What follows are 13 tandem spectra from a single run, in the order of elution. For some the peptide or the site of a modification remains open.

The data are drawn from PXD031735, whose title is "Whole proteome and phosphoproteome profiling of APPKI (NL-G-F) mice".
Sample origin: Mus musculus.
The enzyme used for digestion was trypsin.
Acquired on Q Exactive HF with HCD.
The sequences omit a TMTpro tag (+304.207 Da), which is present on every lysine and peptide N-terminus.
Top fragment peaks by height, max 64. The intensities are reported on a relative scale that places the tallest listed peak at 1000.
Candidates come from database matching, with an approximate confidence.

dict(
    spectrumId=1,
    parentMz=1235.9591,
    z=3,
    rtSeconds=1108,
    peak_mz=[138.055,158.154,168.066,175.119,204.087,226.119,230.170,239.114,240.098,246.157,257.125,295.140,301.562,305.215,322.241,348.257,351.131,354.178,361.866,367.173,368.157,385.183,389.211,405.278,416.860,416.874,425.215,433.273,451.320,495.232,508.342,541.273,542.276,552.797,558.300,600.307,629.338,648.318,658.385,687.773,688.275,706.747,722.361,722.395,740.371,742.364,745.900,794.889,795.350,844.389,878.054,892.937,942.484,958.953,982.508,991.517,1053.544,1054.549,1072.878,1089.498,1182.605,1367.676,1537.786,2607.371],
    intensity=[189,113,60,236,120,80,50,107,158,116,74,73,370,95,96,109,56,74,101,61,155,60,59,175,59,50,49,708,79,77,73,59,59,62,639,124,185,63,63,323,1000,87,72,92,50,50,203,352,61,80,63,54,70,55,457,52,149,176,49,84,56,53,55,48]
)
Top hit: QPQTQQQQQQQQQQQGLGQQ[Deamidated]APQQAPSQAR isolated at M+1
Conf.: favoured, 75%
Could also be: QPQTQQQQQQQQQQQGLGQ[Deamidated]QAPQQAPSQAR isolated at M+1 - outside chance, 10%; other - outside chance, 15%
Taxon: Mus musculus
Peak assignments, assuming the first: b1+ = 433.27, y5+ = 558.30, y9+ = 982.51, y1+ = 175.12, y6+ = 629.34, y10+ isotope = 1054.55, a1+ = 405.28, y10+ = 1053.54, y2+ = 246.16, cleaved tag = 305.22, internal PQQ = 354.18, b3+ = 658.39, internal QQQ = 385.18, y5-NH3+ isotope = 542.28, y5-NH3+ = 541.27, y15+ = 1537.79, y13+ = 1367.68, y7-NH3+ = 740.37, internal APQQ = 425.22

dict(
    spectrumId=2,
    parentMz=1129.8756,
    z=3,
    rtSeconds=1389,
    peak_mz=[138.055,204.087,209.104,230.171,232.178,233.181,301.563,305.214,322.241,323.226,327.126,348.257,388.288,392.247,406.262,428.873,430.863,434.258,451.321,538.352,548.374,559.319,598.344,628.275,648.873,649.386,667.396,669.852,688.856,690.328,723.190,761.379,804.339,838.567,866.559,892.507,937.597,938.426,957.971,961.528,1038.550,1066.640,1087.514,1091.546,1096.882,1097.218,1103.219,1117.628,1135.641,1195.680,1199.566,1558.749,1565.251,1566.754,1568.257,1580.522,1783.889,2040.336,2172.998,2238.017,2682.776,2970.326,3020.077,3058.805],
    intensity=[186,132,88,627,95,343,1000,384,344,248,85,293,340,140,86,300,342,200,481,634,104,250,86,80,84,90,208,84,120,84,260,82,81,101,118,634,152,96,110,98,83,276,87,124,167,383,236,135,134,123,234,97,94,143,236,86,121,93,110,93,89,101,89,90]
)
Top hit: EKAEEEGGSEEEGSDRS[Phospho]PQESK isolated at M+1
Conf.: secure, 98%
Chemical formula: C117[13C]21H224N31[15N]6O58P; Taxon: Mus musculus
Peak assignments: y2+ = 538.35, y5+ = 892.51, y1+ = 451.32, cleaved tag = 305.21, precursor-H3PO4+++ isotope = 1097.22, b4+ = 1066.64, y7-H3PO4++ = 559.32, y3+ = 667.40, b1+ = 434.26, precursor-H3PO4+++ = 1096.88, b3+ = 937.60, y7-H3PO4+ = 1117.63, b5+ = 1195.68, b11+ = 1783.89, y10-H3PO4++ = 688.86, b2+ = 866.56, a2+ = 838.57, y6-H3PO4+ = 961.53, y3-H2O+ = 649.39, b5++ = 598.34, a1+ = 406.26

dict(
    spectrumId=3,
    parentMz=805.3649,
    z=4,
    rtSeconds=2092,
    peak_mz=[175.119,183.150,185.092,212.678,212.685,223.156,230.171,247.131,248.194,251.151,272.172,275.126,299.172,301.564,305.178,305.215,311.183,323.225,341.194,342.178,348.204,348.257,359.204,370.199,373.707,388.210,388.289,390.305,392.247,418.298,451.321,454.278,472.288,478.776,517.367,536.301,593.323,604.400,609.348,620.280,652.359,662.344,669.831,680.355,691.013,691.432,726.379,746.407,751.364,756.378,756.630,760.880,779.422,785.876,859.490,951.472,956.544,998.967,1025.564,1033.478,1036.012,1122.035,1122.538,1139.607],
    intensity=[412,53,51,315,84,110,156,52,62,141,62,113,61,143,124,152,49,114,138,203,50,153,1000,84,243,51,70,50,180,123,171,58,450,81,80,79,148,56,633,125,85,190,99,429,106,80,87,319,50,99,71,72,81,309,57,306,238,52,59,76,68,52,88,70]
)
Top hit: SGSGSVGNGSSRYS[Phospho]PSQNS[Phospho]PIHHIPSR isolated at M+2
Conf.: uncertain, 40%
Could also be: SGSGSVGNGSS[Phospho]RYSPSQNS[Phospho]PIHHIPSR isolated at M+2 - outside chance, 15%; SGSGSVGNGS[Phospho]SRYSPSQNS[Phospho]PIHHIPSR isolated at M+2 - outside chance, 15%; SGSGSVGN[Deamidated]GS[Phospho]S[Phospho]RYSPSQNSPIHHIPSR isolated at M+1 - outside chance, 5%; other - outside chance, 25%
Peak assignments, assuming the first: y3+ = 359.20, y5+ = 609.35, y4+ = 472.29, b5+ = 680.36, y1+ = 175.12, y6+ = 746.41, y6++ = 373.71, y8+ = 956.54, y3-NH3+ = 342.18, b5-H2O+ = 662.34, b1+ = 392.25, cleaved tag = 305.22, b4+ = 593.32, internal IH = 251.15, y3-H2O+ = 341.19, y5++ = 305.18, internal HH = 275.13, internal IH-CO = 223.16, y13-H3PO4++ = 726.38, a5+ = 652.36, b6+ = 779.42, y8++ = 478.78, b3+ = 536.30, y10-H3PO4+ = 1139.61, y9-H3PO4+ = 1025.56, y4-H2O+ = 454.28, y7+ = 859.49, internal HH-CO = 247.13, internal IHH = 388.21, internal PS = 185.09, internal PIH = 348.20

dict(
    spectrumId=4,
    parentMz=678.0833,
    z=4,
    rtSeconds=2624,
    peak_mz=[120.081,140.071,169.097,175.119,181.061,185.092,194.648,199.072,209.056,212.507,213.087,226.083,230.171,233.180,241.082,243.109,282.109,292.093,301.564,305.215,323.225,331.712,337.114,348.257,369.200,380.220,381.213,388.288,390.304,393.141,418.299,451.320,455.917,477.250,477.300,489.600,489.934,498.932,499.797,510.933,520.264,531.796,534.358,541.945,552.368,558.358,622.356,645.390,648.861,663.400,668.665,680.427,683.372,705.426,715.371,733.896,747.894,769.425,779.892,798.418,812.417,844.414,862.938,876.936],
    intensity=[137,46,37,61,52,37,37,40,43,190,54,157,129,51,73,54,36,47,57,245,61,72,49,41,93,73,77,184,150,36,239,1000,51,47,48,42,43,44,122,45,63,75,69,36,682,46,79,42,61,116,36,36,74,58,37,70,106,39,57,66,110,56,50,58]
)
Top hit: IM[Oxidation]GFHRPGS[Phospho]GSEEENQTK isolated at M+1
Conf.: uncertain, 55%
Could also be: IM[Oxidation]GFHRPGSGS[Phospho]EEENQTK isolated at M+1 - uncertain, 45%
Taxon: Mus musculus
Peak assignments, assuming the first: y1+ = 451.32, y2+ = 552.37, cleaved tag = 305.22, b1+ = 418.30, a1+ = 390.30, immonium F = 120.08, y3-NH3+ = 663.40, b3+ = 622.36, b6++ = 531.80, y3-H2O++ = 331.71, y2-H2O+ = 534.36, b4-CH4SO+ = 705.43, b12-H3PO4++ = 779.89, b13-H3PO4++ = 844.41, internal NQ = 243.11, b3-CH4SO+ = 558.36, b4+ = 769.43, b11-H3PO4++ = 715.37, y3+ = 680.43

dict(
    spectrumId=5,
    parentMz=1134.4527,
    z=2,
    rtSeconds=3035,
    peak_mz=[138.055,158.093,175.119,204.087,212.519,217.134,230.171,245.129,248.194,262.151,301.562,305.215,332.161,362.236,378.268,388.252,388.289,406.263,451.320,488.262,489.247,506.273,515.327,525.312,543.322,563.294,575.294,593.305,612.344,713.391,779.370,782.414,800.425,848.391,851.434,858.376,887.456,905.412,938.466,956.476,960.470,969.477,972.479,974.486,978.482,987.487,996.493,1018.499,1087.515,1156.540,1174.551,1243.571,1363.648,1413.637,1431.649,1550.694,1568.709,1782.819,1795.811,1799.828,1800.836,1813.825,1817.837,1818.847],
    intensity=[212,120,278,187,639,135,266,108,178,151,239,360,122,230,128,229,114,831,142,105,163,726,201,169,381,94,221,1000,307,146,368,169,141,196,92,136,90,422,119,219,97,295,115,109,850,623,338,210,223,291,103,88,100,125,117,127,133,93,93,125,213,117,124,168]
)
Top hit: THS[Phospho]TSSS[Phospho]IGS[Phospho]GESPFSR
Conf.: outside chance, 30%
Could also be: THSTS[Phospho]SS[Phospho]IGS[Phospho]GESPFSR - outside chance, 15%; THSTSS[Phospho]S[Phospho]IGS[Phospho]GESPFSR - outside chance, 15%; THS[Phospho]TSSS[Phospho]IGSGES[Phospho]PFSR - outside chance, 10%; other - outside chance, 30%
Peak assignments, assuming the first: y5+ = 593.31, b1+ = 406.26, y4+ = 506.27, y9-H3PO4+ = 905.41, b2+ = 543.32, y7+ = 779.37, cleaved tag = 305.22, b3-H3PO4+ = 612.34, y1+ = 175.12, y5-H2O+ = 575.29, y10-H3PO4+ = 1018.50, a2+ = 515.33, y8-H3PO4+ = 848.39, b2-H2O+ = 525.31, y4-NH3+ = 489.25, y2+ = 262.15, b4-H3PO4+ = 713.39, b5-H3PO4+ = 800.43, internal PF-CO = 217.13, a1+ = 378.27, internal SPF = 332.16, y1-NH3+ = 158.09, internal PF = 245.13, y4-H2O+ = 488.26, b6-H3PO4+ = 887.46

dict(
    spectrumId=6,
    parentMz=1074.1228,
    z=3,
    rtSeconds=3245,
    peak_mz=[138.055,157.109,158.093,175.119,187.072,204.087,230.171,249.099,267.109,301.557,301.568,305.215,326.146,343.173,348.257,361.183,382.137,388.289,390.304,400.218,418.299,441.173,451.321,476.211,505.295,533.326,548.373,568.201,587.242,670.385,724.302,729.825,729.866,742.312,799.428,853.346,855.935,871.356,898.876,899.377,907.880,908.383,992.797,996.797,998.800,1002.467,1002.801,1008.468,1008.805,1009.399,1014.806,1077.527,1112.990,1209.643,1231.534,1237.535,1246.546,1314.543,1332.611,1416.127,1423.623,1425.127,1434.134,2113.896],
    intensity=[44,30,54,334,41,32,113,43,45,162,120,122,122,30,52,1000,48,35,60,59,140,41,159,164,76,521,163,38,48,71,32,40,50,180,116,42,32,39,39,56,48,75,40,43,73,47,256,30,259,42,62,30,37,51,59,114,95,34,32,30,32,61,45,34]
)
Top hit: LDHELS[Phospho]LDRESEAGTGSS[Phospho]EHEDGER isolated at M+1
Conf.: outside chance, 35%
Could also be: LDHELS[Phospho]LDRESEAGT[Phospho]GSSEHEDGER isolated at M+1 - outside chance, 30%; LDHELS[Phospho]LDRESEAGTGS[Phospho]SEHEDGER isolated at M+1 - outside chance, 25%; other - outside chance, 10%
Taxon: Mus musculus
Peak assignments, assuming the first: y3+ = 361.18, b2+ = 533.33, y1+ = 175.12, y6+ = 742.31, y4+ = 476.21, b1+ = 418.30, cleaved tag = 305.22, b4+ = 799.43, y17-H3PO4++ isotope = 908.38, b3+ = 670.39, a1+ = 390.30, b4++ = 400.22, y1-NH3+ = 158.09, b8-H3PO4+ = 1209.64, y5-H2O+ = 587.24, internal DHE = 382.14, y17-H3PO4++ = 907.88, internal HE = 267.11, internal HE-H2O = 249.10, y7-H2O+ = 853.35, internal GE = 187.07, y7+ = 871.36, b12-H3PO4++ = 855.94, y6-H2O+ = 724.30, y3-H2O+ = 343.17, y1-H2O+ = 157.11

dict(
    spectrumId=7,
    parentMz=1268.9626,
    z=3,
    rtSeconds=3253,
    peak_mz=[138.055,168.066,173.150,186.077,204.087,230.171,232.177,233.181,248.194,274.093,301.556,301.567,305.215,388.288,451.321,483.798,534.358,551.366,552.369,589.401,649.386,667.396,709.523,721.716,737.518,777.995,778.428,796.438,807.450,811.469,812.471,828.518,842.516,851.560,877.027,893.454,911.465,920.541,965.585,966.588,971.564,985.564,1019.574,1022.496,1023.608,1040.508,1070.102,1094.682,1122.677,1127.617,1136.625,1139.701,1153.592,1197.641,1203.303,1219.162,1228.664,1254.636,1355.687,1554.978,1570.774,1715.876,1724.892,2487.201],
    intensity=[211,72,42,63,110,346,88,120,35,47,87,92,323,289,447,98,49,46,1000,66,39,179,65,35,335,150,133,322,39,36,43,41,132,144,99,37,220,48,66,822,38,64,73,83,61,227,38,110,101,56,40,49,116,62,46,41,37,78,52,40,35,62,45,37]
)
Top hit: KNDGVKES[Phospho]SES[Phospho]TNTTIEDEDTK isolated at M+1
Conf.: favoured, 75%
Could also be: KNDGVKES[Phospho]S[Phospho]ESTNTTIEDEDTK isolated at M+1 - outside chance, 5%; KNDGVKES[Phospho]SEST[Phospho]NTTIEDEDTK isolated at M+1 - outside chance, 5%; KNDGVKESS[Phospho]ES[Phospho]TNTTIEDEDTK isolated at M+1 - outside chance, 5%
Taxon: Mus musculus
Peak assignments, assuming the first: y2+ = 552.37, b3+ = 966.59, y1+ = 451.32, b1+ = 737.52, cleaved tag = 305.22, y4+ = 796.44, y6+ = 1040.51, y5+ = 911.47, y3+ = 667.40, b6++ = 778.00, b2+ = 851.56, y4-H2O+ = 778.43, b7++ = 842.52, y7+ = 1153.59, a5+ = 1094.68, b5+ = 1122.68, b8-H3PO4++ = 877.03, b3++ = 483.80, y6-H2O+ = 1022.50, y8+ = 1254.64, internal GVK = 589.40, a1+ = 709.52, b4+ = 1023.61, y9+ = 1355.69, y2-H2O+ = 534.36, b9-H3PO4++ = 920.54, b6+ = 1554.98, y3-H2O+ = 649.39, y5-H2O+ = 893.45, y11+ = 1570.77

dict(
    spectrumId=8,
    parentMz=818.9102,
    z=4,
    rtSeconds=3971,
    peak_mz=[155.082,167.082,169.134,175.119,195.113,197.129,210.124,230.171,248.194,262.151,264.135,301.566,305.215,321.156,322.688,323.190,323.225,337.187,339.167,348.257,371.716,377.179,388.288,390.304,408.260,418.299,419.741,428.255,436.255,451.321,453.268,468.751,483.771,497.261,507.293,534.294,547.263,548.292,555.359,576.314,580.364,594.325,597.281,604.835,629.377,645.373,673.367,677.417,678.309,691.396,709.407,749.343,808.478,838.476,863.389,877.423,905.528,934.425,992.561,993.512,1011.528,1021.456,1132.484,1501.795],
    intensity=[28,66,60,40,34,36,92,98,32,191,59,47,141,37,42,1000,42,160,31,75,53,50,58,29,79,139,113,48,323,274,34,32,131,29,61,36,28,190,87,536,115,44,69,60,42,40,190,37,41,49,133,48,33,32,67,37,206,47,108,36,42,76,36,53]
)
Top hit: MAS[Phospho]PPPSGPPSAAHTPFHQSPVEEK isolated at M+1
Conf.: favoured, 75%
Could also be: MASPPPSGPPSAAHT[Phospho]PFHQSPVEEK isolated at M+1 - outside chance, 10%; MASPPPS[Phospho]GPPSAAHTPFHQSPVEEK isolated at M+1 - outside chance, 10%
Taxon: Mus musculus
Peak assignments, assuming the first: b3-H3PO4+ = 576.31, b1+ = 436.26, y1+ = 451.32, y5+ = 905.53, b4-H3PO4+ = 673.37, cleaved tag = 305.22, y3+ = 709.41, y2+ = 580.36, y6+ = 992.56, a1+ = 408.26, internal PFHQS = 597.28, b2+ = 507.29, y10+ = 1501.80, y3-H2O+ = 691.40, b8-H3PO4+ = 1011.53, y5++ = 453.27, y4+ = 808.48, internal PPSG = 339.17

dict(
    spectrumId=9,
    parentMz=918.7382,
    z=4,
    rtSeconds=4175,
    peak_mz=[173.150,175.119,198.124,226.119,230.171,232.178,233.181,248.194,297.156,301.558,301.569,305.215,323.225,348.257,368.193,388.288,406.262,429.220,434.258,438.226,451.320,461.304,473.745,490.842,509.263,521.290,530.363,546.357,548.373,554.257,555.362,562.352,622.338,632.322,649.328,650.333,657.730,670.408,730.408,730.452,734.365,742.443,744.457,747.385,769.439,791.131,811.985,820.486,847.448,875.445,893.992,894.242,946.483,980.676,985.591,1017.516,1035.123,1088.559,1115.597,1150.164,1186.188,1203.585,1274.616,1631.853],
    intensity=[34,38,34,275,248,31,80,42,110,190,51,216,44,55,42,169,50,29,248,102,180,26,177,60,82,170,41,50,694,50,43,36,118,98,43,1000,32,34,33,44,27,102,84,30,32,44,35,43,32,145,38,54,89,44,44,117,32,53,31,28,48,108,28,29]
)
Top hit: ESEPQAAADATEVKES[Phospho]TEEKPK isolated at M+1
Conf.: probable, 95%
Chemical formula: C130[13C]28H261N30[15N]8O57P; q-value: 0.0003; Taxon: Mus musculus
Peak assignments: b3+ = 650.33, y2+ = 548.37, internal PQ = 226.12, b1+ = 434.26, cleaved tag = 305.22, y1+ = 451.32, b2+ = 521.29, b5+ = 875.45, a3+ = 622.34, b7+ = 1017.52, internal PQA = 297.16, b9+ = 1203.59, b3-H2O+ = 632.32, b6+ = 946.48, y3++ = 490.84, precursor-H3PO4++++ isotope = 894.24, b8+ = 1088.56, y4-H2O++ = 546.36, a1+ = 406.26, internal PQAAAD = 554.26, y9-H3PO4++ = 985.59, y3+ = 980.68, y4++ = 555.36, internal PQAA = 368.19, y2-H2O+ = 530.36, precursor-H3PO4++++ = 893.99, internal KE = 562.35, internal PQ-CO = 198.12, y6++ = 670.41, y8-H3PO4++ = 769.44, y10-H3PO4++ = 1035.12, a5+ = 847.45, b4+ = 747.39, b10+ = 1274.62, y12-H3PO4++ = 1150.16

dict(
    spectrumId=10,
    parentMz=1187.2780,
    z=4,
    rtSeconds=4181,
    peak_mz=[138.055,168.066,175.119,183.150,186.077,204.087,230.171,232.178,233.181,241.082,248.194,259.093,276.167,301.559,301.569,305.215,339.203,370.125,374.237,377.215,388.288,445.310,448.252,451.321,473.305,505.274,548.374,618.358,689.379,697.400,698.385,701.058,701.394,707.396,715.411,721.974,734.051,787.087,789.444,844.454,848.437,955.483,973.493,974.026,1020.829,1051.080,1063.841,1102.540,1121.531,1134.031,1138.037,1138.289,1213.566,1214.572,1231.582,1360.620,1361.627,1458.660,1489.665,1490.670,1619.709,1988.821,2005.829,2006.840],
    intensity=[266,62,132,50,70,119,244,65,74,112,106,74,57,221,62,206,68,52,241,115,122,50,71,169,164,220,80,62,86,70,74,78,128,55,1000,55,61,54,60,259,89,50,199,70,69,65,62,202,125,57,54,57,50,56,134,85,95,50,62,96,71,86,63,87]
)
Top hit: S[Phospho]VSETSEDKKDEES[Phospho]DEEEEEEEEEEPLGATTR isolated at M+2
Conf.: favoured, 65%
Could also be: SVSETS[Phospho]EDKKDEES[Phospho]DEEEEEEEEEEPLGATTR isolated at M+2 - outside chance, 15%; SVSET[Phospho]SEDKKDEES[Phospho]DEEEEEEEEEEPLGATTR isolated at M+2 - outside chance, 10%
Taxon: Mus musculus
Peak assignments, assuming the first: y7+ = 715.41, y8+ = 844.45, y5+ = 505.27, cleaved tag = 305.22, y10+ = 1102.54, y9+ = 973.49, b2-H3PO4+ = 473.31, y11+ = 1231.58, y1+ = 175.12, b8-H3PO4+ = 1121.53, y3+ = 377.22, internal EE-H2O = 241.08, b17-NH3++ = 1490.67, b15-NH3++ = 1361.63, b25-NH3++ = 2006.84, b4-H3PO4+ = 689.38, y17-NH3+ = 1988.82, y12+ = 1360.62, internal EE = 259.09, y7-NH3+ = 698.39, y4+ = 448.25, b19-NH3++ = 1619.71, y7-H2O+ = 697.40, internal PLGA = 339.20, b11-H3PO4++ = 1051.08, y17+ = 2005.83, y13+ = 1489.67, y6+ = 618.36, y2+ = 276.17, y11-H2O+ isotope = 1214.57, y11-H2O+ = 1213.57, y9-H2O+ = 955.48

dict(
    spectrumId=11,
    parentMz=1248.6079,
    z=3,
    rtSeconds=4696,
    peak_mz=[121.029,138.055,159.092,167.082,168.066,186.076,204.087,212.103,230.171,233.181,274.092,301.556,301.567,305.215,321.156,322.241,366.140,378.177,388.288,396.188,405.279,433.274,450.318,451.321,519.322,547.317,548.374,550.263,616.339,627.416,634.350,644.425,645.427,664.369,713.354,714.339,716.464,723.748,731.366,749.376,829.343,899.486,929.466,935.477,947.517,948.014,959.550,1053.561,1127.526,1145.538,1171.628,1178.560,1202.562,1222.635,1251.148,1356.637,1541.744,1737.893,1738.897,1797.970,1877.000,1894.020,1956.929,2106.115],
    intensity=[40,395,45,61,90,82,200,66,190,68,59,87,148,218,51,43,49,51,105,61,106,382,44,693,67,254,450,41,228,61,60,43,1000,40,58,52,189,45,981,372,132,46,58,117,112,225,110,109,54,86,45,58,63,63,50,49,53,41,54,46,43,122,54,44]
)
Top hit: QNSDPT[Phospho]SEGPGPSPNPPSWVRPDNEAPPK isolated at M+1
Conf.: uncertain, 45%
Could also be: QNSDPTS[Phospho]EGPGPSPNPPSWVRPDNEAPPK isolated at M+1 - uncertain, 40%; QNS[Phospho]DPTSEGPGPSPNPPSWVRPDNEAPPK isolated at M+1 - outside chance, 10%
Taxon: Mus musculus
Peak assignments, assuming the first: y3+ = 645.43, b4-H2O+ = 731.37, y1+ = 451.32, y2+ = 548.37, b1+ = 433.27, b4+ = 749.38, b2+ = 547.32, b3-H2O+ = 616.34, y14++ isotope = 948.01, cleaved tag = 305.22, y4+ = 716.46, y14+ = 1894.02, y14++ = 947.52, y6+ = 959.55, a1+ = 405.28, b8-H3PO4+ = 1145.54, a2+ = 519.32, internal PN = 212.10, b9-H3PO4+ = 1202.56, y3-H2O+ = 627.42, internal PSPN = 396.19, b3+ = 634.35, b6-H3PO4+ = 929.47, b11-H3PO4+ = 1356.64, immonium W = 159.09, y8+ = 1171.63, y14-NH3+ = 1877.00, internal PGPSPN = 550.26, y9++ = 664.37

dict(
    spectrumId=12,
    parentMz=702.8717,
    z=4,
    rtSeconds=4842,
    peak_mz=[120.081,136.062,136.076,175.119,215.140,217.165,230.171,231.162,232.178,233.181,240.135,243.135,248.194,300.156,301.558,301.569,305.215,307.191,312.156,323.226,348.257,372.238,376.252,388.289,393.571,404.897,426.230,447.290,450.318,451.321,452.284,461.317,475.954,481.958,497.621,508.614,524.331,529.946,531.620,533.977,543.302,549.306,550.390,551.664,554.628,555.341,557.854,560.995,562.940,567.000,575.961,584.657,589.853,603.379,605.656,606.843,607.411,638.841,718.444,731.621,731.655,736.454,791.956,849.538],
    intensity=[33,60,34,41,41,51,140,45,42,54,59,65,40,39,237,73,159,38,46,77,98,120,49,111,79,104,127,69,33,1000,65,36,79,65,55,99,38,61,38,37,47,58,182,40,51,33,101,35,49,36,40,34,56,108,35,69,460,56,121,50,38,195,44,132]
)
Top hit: RM[Oxidation]S[Phospho]KS[Phospho]PVDSSVLEGVK isolated at M+1
Conf.: probable, 90%
Chemical formula: C96[13C]21H204N24[15N]6O41P2S; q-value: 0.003; Taxon: Mus musculus
Peak assignments: y1+ = 451.32, y3+ = 607.41, y4+ = 736.45, y2+ = 550.39, cleaved tag = 305.22, y5+ = 849.54, y4-H2O+ = 718.44, b5-H3PO4++ = 638.84, internal PVD = 312.16, b1++ = 231.16, internal LEG = 300.16, b1+ = 461.32, b4-H3PO4++ = 555.34

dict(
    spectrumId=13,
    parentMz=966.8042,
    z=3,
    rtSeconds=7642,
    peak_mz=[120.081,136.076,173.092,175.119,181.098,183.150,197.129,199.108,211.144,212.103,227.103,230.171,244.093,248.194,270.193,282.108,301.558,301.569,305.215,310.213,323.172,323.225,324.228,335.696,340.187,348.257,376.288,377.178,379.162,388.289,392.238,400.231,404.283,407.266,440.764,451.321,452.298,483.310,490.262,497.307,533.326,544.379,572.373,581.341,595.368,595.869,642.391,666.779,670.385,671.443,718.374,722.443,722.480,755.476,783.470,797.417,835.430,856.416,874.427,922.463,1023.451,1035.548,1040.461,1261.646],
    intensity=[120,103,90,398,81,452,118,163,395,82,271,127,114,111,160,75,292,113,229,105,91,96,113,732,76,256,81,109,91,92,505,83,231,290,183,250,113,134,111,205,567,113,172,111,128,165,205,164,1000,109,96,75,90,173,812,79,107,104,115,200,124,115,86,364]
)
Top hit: VEHLPLLT[Phospho]IEPPSDSS[Phospho]VELSDR isolated at M+1
Conf.: uncertain, 50%
Could also be: VEHLPLLT[Phospho]IEPPSDS[Phospho]SVELSDR isolated at M+1 - uncertain, 40%; VEHLPLLT[Phospho]IEPPS[Phospho]DSSVELSDR isolated at M+1 - outside chance, 5%
Taxon: Mus musculus
Peak assignments, assuming the first: b3+ = 670.39, b4+ = 783.47, b3++ = 335.70, b2+ = 533.33, b4++ = 392.24, internal LP-CO = 183.15, y1+ = 175.12, internal LP = 211.14, internal EP = 227.10, b1+ = 404.28, cleaved tag = 305.22, a3+ = 642.39, b6++ = 497.31, b5++ = 440.76, a4+ = 755.48, b8-H3PO4++ isotope = 595.87, internal EP-CO = 199.11, b8-H3PO4++ = 595.37, y8-H3PO4+ = 874.43, internal LPL = 324.23, y4+ = 490.26, y3+ = 377.18, y6+ = 718.37, a1+ = 376.29, internal IEP = 340.19